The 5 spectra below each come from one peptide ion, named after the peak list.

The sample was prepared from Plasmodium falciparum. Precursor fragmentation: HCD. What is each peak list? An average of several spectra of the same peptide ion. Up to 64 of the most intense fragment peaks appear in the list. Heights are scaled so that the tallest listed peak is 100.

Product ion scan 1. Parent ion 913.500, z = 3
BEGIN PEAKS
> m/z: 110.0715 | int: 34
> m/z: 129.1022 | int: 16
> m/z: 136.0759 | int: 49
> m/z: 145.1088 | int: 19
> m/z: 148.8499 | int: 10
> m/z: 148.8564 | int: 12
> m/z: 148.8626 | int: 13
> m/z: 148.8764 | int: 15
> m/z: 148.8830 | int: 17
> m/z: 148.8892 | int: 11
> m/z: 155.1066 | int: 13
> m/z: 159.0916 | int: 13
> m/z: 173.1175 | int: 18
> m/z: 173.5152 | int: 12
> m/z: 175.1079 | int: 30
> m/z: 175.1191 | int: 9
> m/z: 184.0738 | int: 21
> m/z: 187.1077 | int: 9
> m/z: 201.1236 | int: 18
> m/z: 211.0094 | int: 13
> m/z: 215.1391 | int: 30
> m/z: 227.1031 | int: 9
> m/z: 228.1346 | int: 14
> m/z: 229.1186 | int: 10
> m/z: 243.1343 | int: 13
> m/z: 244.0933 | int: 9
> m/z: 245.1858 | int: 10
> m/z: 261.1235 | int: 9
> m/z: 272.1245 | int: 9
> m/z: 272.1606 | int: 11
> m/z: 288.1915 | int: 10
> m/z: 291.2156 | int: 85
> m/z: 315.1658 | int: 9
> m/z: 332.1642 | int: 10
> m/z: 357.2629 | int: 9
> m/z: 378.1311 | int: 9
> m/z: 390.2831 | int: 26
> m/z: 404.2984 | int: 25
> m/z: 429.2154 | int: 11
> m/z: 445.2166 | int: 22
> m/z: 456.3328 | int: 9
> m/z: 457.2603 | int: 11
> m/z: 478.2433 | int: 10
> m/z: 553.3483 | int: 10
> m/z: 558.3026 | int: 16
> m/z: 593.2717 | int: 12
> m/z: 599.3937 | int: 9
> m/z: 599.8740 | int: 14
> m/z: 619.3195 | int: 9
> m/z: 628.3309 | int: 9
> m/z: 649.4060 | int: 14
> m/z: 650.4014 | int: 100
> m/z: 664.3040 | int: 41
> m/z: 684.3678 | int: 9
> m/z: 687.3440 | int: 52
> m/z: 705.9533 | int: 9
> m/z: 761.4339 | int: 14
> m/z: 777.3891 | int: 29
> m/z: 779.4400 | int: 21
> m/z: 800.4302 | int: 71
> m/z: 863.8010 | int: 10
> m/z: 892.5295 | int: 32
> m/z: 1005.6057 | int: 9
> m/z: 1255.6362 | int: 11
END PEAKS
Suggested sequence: (+144.10)-GQDIELIGNSTLFSNILEPYVK(+144.10)
Conf.: almost certain, 99%
Competing matches: none found
Cleavages seen: 11 of 21
Assignments: 291.22 = y(1), 390.28 = y(2), 553.35 = y(3), 650.40 = y(4), 779.44 = y(5), 892.53 = y(6), 1005.61 = y(7), 445.22 = b(3), 558.30 = b(4), 687.34 = b(5), 800.43 = b(6), 761.43 = y(5)-18, 1255.64 = b(11)-17, 201.12 = internal-DI-28, 215.14 = internal-TL, 227.10 = internal-EP, 228.13 = internal-NI, 229.12 = internal-DI, 243.13 = internal-IE, 244.09 = internal-QD, 261.12 = internal-PY, 315.17 = internal-SNI, 136.08 = Y immonium, 145.11 = whole tag

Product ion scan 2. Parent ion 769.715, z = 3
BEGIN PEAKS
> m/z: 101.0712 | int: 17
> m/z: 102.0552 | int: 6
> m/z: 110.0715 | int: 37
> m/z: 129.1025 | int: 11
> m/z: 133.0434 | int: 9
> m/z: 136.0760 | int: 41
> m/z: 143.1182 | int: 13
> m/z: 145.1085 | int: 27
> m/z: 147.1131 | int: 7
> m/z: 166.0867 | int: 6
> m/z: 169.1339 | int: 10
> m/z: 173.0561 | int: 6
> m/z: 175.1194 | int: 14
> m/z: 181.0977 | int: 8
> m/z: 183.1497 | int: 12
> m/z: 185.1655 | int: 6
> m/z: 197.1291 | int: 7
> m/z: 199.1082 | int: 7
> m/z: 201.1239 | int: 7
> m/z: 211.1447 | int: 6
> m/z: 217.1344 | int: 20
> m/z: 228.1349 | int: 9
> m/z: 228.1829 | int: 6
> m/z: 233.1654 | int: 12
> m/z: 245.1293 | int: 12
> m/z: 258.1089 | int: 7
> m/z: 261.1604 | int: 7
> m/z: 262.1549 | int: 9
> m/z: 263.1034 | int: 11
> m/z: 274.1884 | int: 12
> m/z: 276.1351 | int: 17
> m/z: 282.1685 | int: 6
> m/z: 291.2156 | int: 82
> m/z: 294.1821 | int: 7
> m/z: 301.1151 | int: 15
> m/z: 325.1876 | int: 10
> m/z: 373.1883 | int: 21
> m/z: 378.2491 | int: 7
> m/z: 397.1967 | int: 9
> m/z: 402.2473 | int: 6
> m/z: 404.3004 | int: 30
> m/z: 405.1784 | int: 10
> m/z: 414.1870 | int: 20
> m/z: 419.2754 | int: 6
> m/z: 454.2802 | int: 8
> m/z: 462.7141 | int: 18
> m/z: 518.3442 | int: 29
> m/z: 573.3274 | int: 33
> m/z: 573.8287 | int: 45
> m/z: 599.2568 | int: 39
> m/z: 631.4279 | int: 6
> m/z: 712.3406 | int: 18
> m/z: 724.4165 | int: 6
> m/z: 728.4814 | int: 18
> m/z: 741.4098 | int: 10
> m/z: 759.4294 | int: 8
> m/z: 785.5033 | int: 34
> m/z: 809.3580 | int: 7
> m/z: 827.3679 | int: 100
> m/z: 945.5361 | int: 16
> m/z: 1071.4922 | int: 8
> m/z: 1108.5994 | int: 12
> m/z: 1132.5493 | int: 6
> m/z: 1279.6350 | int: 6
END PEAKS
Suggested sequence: (+144.10)-HDSDIDPFQYC(+57.02)GPLNIK(+144.10)
Conf.: almost certain, 99%
Competing matches: none found
Cleavages seen: 15 of 16
Assignments: 291.22 = y(1), 404.30 = y(2), 518.34 = y(3), 631.43 = y(4), 728.48 = y(5), 785.50 = y(6), 945.54 = y(7), 1108.60 = y(8), 282.17 = b(1), 397.20 = b(2), 599.26 = b(4), 712.34 = b(5), 827.37 = b(6), 414.19 = b(6)^2, 462.71 = b(7)^2, 1071.49 = b(8), 274.19 = y(1)-17, 809.36 = b(6)-18, 405.18 = b(6)-18^2, 183.15 = internal-PL-28, 211.14 = internal-PL, 217.13 = internal-PF-28, 228.13 = internal-LN, 245.13 = internal-PF, 276.14 = internal-FQ, 325.19 = internal-PLN, 373.19 = internal-PFQ, 101.07 = Q immonium, 110.07 = H immonium, 133.04 = C(cam) immonium, 136.08 = Y immonium, 145.11 = whole tag

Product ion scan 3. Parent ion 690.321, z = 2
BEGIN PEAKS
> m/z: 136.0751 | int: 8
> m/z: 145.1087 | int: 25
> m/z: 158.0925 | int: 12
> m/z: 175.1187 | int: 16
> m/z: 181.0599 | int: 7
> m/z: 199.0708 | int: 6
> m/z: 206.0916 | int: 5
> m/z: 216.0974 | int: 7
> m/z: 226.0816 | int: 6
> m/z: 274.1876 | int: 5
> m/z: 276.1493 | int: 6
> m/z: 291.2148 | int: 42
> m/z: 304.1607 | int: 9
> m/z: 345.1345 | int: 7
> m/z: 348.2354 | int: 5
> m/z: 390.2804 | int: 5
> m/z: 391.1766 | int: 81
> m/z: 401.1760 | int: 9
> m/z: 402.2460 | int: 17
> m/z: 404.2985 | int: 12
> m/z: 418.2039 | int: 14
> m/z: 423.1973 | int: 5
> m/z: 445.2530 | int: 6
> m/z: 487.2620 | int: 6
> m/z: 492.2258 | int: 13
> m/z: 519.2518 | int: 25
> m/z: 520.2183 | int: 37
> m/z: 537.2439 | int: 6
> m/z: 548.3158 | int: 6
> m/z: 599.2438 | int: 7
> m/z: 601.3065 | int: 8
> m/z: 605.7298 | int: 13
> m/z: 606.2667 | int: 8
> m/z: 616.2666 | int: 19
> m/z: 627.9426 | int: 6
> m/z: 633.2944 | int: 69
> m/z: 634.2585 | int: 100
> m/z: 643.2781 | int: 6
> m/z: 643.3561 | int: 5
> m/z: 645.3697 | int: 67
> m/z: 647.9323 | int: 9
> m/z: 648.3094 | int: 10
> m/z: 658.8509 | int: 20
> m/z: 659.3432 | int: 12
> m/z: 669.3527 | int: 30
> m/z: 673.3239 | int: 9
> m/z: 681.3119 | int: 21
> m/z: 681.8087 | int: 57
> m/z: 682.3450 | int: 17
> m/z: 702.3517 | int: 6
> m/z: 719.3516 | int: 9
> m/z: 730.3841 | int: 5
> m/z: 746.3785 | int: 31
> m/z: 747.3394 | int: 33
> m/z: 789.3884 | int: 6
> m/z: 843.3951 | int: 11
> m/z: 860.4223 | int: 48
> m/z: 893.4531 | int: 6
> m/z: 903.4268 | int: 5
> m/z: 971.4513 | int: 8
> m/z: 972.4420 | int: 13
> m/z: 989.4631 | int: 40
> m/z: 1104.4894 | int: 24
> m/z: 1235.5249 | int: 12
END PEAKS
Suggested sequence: (+144.10)-MDENINTNER
Conf.: almost certain, 99%
Competing matches: none found
Cleavages seen: 9 of 9
Assignments: 175.12 = y(1), 304.16 = y(2), 418.20 = y(3), 519.25 = y(4), 633.29 = y(5), 746.38 = y(6), 860.42 = y(7), 989.46 = y(8), 1104.49 = y(9), 276.15 = b(1), 391.18 = b(2), 520.22 = b(3), 634.26 = b(4), 747.34 = b(5), 158.09 = y(1)-17, 401.18 = y(3)-17, 971.45 = y(8)-18, 972.44 = y(8)-17, 492.23 = a(3), 606.27 = a(4), 719.35 = a(5), 681.31 = precursor-18^2, 681.81 = precursor-17^2, 216.10 = internal-NT, 345.13 = internal-TNE, 145.11 = whole tag

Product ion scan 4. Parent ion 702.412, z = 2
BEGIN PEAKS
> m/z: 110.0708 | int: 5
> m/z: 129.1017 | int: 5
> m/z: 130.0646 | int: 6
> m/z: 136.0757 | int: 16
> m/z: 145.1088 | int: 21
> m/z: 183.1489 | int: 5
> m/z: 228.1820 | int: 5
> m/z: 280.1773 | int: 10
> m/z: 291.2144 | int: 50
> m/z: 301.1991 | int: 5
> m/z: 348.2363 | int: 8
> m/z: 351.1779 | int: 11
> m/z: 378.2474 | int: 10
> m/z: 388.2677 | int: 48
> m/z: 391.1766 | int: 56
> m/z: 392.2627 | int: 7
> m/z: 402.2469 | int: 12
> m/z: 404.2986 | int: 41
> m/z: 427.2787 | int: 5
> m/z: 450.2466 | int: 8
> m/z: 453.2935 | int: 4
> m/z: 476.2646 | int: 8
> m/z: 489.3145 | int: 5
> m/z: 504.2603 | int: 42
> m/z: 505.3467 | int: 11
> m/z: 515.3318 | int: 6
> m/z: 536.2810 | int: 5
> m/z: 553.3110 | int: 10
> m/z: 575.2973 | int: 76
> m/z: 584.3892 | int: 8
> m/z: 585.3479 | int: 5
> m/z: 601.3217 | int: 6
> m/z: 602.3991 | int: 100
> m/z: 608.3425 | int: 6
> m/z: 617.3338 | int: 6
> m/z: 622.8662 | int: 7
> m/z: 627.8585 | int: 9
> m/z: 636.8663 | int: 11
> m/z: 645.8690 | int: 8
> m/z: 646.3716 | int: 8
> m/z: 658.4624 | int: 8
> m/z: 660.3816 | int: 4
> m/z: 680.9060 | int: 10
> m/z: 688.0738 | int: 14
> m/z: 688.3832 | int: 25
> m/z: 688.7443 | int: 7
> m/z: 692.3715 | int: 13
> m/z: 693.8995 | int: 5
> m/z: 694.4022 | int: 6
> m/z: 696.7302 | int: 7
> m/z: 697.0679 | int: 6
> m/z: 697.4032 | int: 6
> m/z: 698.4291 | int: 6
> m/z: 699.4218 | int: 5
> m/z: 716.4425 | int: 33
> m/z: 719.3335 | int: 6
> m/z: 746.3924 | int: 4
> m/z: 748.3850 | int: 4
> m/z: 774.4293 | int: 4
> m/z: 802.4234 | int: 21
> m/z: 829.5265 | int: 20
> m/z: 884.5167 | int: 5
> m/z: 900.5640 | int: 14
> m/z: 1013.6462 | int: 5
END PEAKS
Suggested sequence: (+144.10)-MDLALNPTK(+144.10)L
Conf.: almost certain, 99%
Competing matches: none found
Cleavages seen: 8 of 9
Assignments: 404.30 = y(2), 505.35 = y(3), 602.40 = y(4), 716.44 = y(5), 829.53 = y(6), 900.56 = y(7), 1013.65 = y(8), 391.18 = b(2), 504.26 = b(3), 575.30 = b(4), 688.38 = b(5), 802.42 = b(6), 636.87 = b(9)^2, 584.39 = y(4)-18, 698.43 = y(5)-18, 699.42 = y(5)-17, 627.86 = b(9)-18^2, 476.26 = a(3), 660.38 = a(5), 774.43 = a(6), 693.90 = precursor-17^2, 585.35 = internal-NPTK(+144.10), 145.11 = whole tag, 694.40 = precursor-17^2+i

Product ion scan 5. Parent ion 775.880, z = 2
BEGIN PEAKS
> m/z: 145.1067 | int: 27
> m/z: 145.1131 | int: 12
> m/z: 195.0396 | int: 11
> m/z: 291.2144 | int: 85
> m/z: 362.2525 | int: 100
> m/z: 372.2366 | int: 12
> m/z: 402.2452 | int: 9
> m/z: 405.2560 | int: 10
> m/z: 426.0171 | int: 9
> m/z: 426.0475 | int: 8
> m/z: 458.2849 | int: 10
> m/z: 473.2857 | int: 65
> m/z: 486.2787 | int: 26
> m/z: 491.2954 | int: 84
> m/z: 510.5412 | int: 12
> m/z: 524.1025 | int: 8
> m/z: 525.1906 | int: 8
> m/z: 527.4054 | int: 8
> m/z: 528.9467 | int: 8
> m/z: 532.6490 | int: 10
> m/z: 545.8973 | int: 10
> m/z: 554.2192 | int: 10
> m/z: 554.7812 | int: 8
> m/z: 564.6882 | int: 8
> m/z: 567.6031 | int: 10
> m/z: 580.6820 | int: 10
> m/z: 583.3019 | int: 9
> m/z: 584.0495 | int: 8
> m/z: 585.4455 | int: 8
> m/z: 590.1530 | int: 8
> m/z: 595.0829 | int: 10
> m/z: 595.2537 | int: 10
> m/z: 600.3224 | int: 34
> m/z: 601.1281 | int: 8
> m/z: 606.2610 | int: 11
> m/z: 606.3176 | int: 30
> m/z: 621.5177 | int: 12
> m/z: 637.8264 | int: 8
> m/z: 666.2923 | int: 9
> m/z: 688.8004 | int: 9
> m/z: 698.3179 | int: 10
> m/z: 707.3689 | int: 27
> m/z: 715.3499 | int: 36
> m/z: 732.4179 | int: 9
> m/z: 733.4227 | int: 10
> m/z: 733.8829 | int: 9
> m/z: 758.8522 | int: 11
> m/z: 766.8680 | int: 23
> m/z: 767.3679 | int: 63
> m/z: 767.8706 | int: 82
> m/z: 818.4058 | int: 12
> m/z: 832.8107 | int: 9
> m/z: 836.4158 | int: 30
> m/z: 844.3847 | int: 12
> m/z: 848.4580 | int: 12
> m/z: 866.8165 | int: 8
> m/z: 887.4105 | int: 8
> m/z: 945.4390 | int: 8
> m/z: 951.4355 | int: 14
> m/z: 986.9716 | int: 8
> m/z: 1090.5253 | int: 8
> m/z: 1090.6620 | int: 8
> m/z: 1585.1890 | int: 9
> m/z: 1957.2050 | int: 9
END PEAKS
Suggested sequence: (+144.10)-INNNDETDEAK(+144.10)
Conf.: almost certain, 99%
Competing matches: none found
Cleavages seen: 9 of 10
Assignments: 291.21 = y(1), 362.25 = y(2), 491.30 = y(3), 606.32 = y(4), 707.37 = y(5), 836.42 = y(6), 951.44 = y(7), 372.24 = b(2), 486.28 = b(3), 600.32 = b(4), 715.35 = b(5), 844.38 = b(6), 945.44 = b(7), 473.29 = y(3)-18, 818.41 = y(6)-18, 583.30 = b(4)-17, 698.32 = b(5)-17, 458.28 = a(3), 766.87 = precursor-18^2, 767.37 = precursor-17^2, 145.11 = whole tag, 767.87 = precursor-17^2+i